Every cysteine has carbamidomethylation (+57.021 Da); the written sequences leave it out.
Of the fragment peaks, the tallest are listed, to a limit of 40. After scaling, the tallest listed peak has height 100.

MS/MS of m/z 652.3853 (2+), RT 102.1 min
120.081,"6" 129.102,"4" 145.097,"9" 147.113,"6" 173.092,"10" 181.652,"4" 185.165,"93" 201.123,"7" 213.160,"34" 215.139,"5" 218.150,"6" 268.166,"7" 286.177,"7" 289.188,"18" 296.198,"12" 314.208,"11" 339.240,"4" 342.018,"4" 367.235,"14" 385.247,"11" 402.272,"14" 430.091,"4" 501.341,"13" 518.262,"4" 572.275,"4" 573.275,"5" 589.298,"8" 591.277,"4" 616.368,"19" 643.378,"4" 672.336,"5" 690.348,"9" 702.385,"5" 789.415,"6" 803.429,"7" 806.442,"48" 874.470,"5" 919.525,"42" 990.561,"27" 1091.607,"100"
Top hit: VITTRSRLMAR [probable, 90%]
Mods: none | Elemental formula: C54H102N20O15S | Theoretical neutral mass: 1302.7554 Da | Precursor error: +0.5 ppm | Bonds covered: 3 of 10 | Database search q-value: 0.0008 | Protein match: Phenolphthiocerol/phthiocerol polyketide synthase subunit D (ppsD, P9WQE3) | Observed mass: 1302.756 Da | Order not shown by the fragments: V1-I2, T4-R5, S6-R11
Explained peaks:
120.081,"6" [unknown] 129.102,"4" [unknown] 145.097,"9" [unknown] 147.113,"6" [unknown] 173.092,"10" [unknown] 181.652,"4" [unknown] 185.165,"93" [a2] 201.123,"7" [unknown] 213.160,"34" [b2] 215.139,"5" [internal IT] 218.150,"6" [unknown] 268.166,"7" [unknown] 286.177,"7" [b5++] 289.188,"18" [unknown] 296.198,"12" [b3-H2O] 314.208,"11" [b3] 339.240,"4" [unknown] 342.018,"4" [unknown] 367.235,"14" [unknown] 385.247,"11" [unknown] 402.272,"14" [unknown] 430.091,"4" [unknown] 501.341,"13" [unknown] 518.262,"4" [unknown] 572.275,"4" [unknown] 573.275,"5" [unknown] 589.298,"8" [unknown] 591.277,"4" [unknown] 616.368,"19" [unknown] 643.378,"4" [precursor-H2O++] 672.336,"5" [unknown] 690.348,"9" [unknown] 702.385,"5" [unknown] 789.415,"6" [unknown] 803.429,"7" [unknown] 806.442,"48" [unknown] 874.470,"5" [unknown] 919.525,"42" [unknown] 990.561,"27" [y8] 1091.607,"100" [y9]

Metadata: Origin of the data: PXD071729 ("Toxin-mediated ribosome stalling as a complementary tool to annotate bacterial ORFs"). In terms of species, the sample is from Mycobacterium tuberculosis H37Rv. Proteins were subjected to digestion with trypsin. Measured on Orbitrap Eclipse.